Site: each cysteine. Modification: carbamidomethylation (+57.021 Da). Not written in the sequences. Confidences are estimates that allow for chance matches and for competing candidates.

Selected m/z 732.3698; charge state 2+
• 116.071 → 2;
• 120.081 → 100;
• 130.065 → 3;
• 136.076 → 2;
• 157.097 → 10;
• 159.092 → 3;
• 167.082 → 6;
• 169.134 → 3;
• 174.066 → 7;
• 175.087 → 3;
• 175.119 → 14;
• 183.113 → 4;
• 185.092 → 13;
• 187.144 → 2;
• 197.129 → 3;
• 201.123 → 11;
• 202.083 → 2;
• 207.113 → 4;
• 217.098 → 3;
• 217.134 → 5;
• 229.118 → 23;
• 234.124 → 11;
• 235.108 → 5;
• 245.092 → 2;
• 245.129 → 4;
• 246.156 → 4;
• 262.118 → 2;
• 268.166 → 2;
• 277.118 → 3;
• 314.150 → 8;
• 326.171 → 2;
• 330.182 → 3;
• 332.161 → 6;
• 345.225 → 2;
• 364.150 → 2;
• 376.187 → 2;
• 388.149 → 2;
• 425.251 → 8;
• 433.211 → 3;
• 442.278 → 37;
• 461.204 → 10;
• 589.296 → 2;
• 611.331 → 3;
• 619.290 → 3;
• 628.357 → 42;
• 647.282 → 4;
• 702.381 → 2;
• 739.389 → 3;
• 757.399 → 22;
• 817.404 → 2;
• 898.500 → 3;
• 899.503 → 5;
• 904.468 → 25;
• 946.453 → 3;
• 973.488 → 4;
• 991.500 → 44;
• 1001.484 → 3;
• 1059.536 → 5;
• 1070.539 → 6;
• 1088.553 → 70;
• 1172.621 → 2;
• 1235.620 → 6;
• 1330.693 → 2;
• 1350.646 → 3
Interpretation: LDFPSFEWPVAR (99%)
PTMs: none
Calculated monoisotopic mass: 1462.7245 Da
Mass error: +0.4 ppm
Matched intensity: 87%
Neutral mass: 1462.725 Da
Stretches of unproven order: none
Peak assignments: imm. F = 120.081; PS-28 internal = 157.097; imm. W = 159.092; PS-18 internal = 167.082; PV-28 internal = 169.134; y1 = 175.119; PS internal = 185.092; PV internal = 197.129; a2 = 201.123; SF-28 internal = 207.113; SF-18 internal = 217.098; FP-28 internal = 217.134; b2 = 229.118; SF internal = 235.108; FP internal = 245.129; y2 = 246.156; PVA internal = 268.166; FE internal = 277.118; FPS-18 internal = 314.150; FPS internal = 332.161; y3 = 345.225; SFE internal = 364.150; b3 = 376.187; y4-17 = 425.251; y4 = 442.278; PSFE internal = 461.204; y5-17 = 611.331; y5 = 628.357; PSFEW internal = 647.282; y6-18 = 739.389; y6 = 757.399; y7 = 904.468; y8-18 = 973.488; y8 = 991.500; y9-18 = 1070.539; y9 = 1088.553; y10 = 1235.620; y11 = 1350.646

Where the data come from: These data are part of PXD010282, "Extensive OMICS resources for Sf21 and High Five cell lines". Organisms in this study: Spodoptera frugiperda and Trichoplusia ni. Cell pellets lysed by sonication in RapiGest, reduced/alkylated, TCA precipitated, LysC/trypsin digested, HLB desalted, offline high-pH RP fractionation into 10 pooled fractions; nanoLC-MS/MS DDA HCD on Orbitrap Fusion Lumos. The sample: strain: Sf21; material: cells; extract: tryptic peptides, high pH reversed-phase prefractionated; method: MaxQuant Andromeda peak list, HCD FTMS. Digestion protease: trypsin. Peaks come from MaxQuant's processed lists, in which most multiply charged fragments are given as 1+.